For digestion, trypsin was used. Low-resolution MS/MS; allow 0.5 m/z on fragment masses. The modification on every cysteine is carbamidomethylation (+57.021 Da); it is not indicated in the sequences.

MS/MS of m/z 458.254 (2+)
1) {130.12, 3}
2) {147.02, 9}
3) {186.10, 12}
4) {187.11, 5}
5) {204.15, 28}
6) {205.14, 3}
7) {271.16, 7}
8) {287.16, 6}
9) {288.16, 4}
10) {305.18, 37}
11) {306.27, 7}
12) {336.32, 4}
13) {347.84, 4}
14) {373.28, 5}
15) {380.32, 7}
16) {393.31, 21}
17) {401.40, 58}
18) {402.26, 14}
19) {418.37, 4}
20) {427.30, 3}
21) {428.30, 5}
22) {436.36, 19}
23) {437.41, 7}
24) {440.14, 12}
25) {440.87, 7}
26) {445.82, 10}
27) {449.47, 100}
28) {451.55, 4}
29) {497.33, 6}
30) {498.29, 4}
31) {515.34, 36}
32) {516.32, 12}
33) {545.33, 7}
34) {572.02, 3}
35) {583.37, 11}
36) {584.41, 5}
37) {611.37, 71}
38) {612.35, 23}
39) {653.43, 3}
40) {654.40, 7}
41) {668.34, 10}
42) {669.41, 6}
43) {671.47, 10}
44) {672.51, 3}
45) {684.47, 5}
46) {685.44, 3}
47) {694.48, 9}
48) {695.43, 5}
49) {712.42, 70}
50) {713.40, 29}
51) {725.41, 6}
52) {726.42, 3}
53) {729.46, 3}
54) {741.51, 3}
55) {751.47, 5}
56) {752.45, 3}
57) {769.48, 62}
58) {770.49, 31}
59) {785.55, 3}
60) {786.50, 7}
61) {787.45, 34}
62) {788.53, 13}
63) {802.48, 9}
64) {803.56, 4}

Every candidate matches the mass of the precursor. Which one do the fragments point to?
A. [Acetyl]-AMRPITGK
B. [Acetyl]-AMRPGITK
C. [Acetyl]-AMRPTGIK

Pick A, [Acetyl]-AMRPITGK.

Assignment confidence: very high
Interpreted peaks: parent-H2O²⁺ (449.47), b_5 (611.37), b_6 (712.42), b_7 (769.48), y_3 (305.18), y_5 (515.34), b_7 M+1 (770.49), b_6 M+1 (713.40), y_2 (204.15), b_5 M+1 (612.35), y_2-H2O (186.10), y_5 M+1 (516.32), a_5 (583.37), y_6 (671.47), b_6-H2O (694.48), y_7 (802.48), y_1 (147.02), y_6-NH3 (654.40), y_3-H2O (287.16), y_5-H2O (497.33), a_3 (373.28), b_7-H2O (751.47), y_7 M+1 (803.56), y_4 (418.37), y_7-NH3 (785.55), y_6 M+1 (672.51), y_6-H2O (653.43), y_1-NH3 (130.12)